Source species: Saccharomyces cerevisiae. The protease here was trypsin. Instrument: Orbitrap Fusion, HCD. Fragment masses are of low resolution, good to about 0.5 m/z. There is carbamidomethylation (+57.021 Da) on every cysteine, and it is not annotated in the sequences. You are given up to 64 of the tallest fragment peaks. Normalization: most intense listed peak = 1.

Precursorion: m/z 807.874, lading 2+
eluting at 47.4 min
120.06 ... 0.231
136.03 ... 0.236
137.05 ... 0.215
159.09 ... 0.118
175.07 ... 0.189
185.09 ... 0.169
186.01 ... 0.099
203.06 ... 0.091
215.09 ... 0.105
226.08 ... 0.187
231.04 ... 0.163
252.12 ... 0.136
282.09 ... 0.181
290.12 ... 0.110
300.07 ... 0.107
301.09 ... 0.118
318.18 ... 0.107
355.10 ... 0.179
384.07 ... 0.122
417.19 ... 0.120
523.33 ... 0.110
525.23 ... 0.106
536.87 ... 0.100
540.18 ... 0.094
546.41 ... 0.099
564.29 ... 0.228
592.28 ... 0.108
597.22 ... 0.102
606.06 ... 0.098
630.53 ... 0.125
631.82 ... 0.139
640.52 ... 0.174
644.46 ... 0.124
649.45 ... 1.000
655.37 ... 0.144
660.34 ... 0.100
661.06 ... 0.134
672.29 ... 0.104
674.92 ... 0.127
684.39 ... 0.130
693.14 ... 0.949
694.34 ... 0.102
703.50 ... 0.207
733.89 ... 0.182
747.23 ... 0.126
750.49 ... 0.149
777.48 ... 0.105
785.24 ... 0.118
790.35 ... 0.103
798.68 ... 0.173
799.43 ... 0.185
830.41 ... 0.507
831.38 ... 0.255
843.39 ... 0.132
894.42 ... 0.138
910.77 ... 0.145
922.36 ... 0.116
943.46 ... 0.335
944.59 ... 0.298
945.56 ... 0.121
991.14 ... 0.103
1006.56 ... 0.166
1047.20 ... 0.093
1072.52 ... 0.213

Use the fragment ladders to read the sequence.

The precursor ion at m/z 807.874 carries charge 2+, so its neutral mass is 1613.733 Da.

The y series is read from the C-terminus and starts from water plus a proton (19.018):
y1 175.07: +156.05 = R
y3 417.19: +242.12 = possibly E + L/I, or K/Q + N
y4 564.29: +147.10 = F
y6 830.41: +266.12 = possibly E + H
y7 943.46: +113.05 = L/I
y8 1072.52: +129.06 = E
Difference between MH+ and the last y ion: 542.22 = an unread stretch

b series from the N-terminal end, starting value H+ (1.007):
b2 231.04: +230.03 = possibly D + D, or E + T, or M + V
b3 318.18: +87.14 = S
b? 672.29: +354.11 = an unread stretch
b? 785.24: +112.95 = L/I
b? 922.36: +137.12 = H

Across the two ladders, b 318.18 to the complement of y 1072.52: 225.05 = possibly K/Q + P
Across the two ladders, b 922.36 to the complement of y 564.29: 129.10 = E

Partial sequence: [gap 230.03]S[gap 225.05]ELHEF[gap 242.12]R. Each L may be isoleucine.

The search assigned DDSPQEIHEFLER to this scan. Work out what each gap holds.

- DD: calculated 230.054, observed 230.03
- PQ: calculated 225.111, observed 225.05
- LE: calculated 242.127, observed 242.12
The peptide's calculated mass is 1613.732 Da.

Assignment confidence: very strong, 99%
Fragment assignments:
120.06 imm(F)
175.07 y1
203.06 a2
231.04 b2
290.12 a3
300.07 b3-H2O
318.18 b3
417.19 y3
525.23 b5-H2O
536.87 y8^2
564.29 y4
649.45 y10^2
672.29 b6
693.14 y11^2 or y5
750.49 y12^2
785.24 b7
830.41 y6
831.38 y6 13C
894.42 a8
922.36 b8
943.46 y7
1072.52 y8